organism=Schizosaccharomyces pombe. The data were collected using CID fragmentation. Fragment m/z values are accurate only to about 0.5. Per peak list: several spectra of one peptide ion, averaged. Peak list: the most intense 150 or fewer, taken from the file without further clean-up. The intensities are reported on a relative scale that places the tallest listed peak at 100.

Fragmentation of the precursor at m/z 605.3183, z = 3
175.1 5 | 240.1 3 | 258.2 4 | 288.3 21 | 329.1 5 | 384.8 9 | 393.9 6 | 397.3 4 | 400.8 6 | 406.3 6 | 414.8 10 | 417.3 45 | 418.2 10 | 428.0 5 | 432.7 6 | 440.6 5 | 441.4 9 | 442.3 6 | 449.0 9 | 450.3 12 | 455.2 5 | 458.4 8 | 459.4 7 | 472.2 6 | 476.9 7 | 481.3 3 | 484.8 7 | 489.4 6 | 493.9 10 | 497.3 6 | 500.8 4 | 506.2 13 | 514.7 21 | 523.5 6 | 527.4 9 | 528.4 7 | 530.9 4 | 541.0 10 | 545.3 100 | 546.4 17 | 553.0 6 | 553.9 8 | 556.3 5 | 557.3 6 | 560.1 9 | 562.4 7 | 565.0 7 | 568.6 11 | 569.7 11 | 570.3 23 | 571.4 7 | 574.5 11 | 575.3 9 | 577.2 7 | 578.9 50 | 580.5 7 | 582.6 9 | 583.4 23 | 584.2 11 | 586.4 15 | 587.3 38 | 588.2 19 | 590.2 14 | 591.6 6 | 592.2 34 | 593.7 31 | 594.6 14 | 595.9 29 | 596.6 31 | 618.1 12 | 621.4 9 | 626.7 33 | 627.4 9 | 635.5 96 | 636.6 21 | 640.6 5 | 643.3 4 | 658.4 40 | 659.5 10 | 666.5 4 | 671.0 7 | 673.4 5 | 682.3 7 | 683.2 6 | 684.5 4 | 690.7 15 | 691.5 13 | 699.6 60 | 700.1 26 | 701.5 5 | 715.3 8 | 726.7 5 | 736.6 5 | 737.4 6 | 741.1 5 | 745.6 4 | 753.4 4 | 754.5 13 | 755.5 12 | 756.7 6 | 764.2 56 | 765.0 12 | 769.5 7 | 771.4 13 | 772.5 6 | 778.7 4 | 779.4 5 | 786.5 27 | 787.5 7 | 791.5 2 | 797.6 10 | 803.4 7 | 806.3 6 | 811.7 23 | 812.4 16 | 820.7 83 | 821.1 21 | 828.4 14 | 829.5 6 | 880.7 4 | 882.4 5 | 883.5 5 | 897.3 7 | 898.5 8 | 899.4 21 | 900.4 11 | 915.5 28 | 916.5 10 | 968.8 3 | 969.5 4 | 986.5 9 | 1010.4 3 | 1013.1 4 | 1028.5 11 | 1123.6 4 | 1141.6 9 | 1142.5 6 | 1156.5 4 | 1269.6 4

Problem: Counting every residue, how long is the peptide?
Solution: The peptide has 15 residues.

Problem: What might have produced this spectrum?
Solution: KQSQENLAEQLQELR (prob. 0.99)

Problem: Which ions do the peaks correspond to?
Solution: 545.3 [y4+] | 635.5 [b11++] | 820.7 [b14++] | 699.6 [b12++] | 764.2 [b13++] | 578.9 [b10++] | 417.3 [y3+] | 658.4 [y5+] | 915.5 [y7+] | 786.5 [y6+] | 514.7 [b9++] | 288.3 [y2+] | 899.4 [b8+] | 546.4 [y4+ isotope] | 828.4 [b7+] | 450.3 [b8++] | 900.4 [b8+ isotope] | 1028.5 [b9+] | 916.5 [y7+ isotope] | 493.9 [y8++] | 418.2 [y3+ isotope] | 659.5 [y5+ isotope] | 414.8 [b7++] | 986.5 [y8+] | 441.4 [b8-H2O++] | 898.5 [y7-NH3+] | 458.4 [y7++] | 715.3 [b6+] | 787.5 [y6+ isotope] | 472.2 [b4+] | 829.5 [b7+ isotope] | 455.2 [b4-NH3+] | 175.1 [y1+] | 779.4 [y13++] | 1156.5 [b10+] | 1269.6 [b11+] | 240.1 [b2-NH3+]

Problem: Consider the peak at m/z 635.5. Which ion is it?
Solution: m/z 635.5 is assigned as b11++, that is, the first 11 residues (KQSQENLAEQL), charge 2+.